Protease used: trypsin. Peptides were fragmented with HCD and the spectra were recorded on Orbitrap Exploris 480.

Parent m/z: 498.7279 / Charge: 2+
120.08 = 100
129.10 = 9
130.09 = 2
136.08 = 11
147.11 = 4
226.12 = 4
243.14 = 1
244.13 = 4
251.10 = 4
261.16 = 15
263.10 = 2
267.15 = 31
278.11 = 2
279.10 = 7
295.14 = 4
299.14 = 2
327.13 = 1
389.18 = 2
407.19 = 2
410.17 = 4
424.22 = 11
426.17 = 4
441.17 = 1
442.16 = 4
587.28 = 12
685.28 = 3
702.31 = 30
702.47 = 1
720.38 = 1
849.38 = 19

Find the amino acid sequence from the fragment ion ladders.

Precursor: m/z 498.7279; charge: 2+; neutral mass: 995.441 Da.

y series (read from the C-terminus; start 19.018, water plus a proton):
y1 147.11: +128.09 = K
y2 261.16: +114.05 = N
y3 424.22: +163.06 = Y
y4 587.28: +163.06 = Y
y5 702.31: +115.03 = D
y6 849.38: +147.07 = F
Whole peptide (MH+) minus the last y ion: 147.07 = F

b ions, from the N-terminus, starting at a proton (1.007):
b2 295.14: +294.13 = perhaps F + F
b3 410.17: +115.03 = D

Result: FFDYYNK, 995.439 Da (calculated).

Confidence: firm
Identified fragments: F immonium at 120.08, a2 at 267.15, y5 at 702.31, y6 at 849.38, y2 at 261.16, y4 at 587.28, Y immonium at 136.08, y3 at 424.22, y1-18 at 129.10, DY internal at 279.10, DY-28 internal at 251.10, FDY internal at 426.17, b3 at 410.17, b2 at 295.14, DYY internal at 442.16, y2-17 at 244.13, y1 at 147.11, y5-17 at 685.28, YN internal at 278.11, FD internal at 263.10, y3-17 at 407.19, y1-17 at 130.09, YY-28 internal at 299.14, y2-18 at 243.14, YY internal at 327.13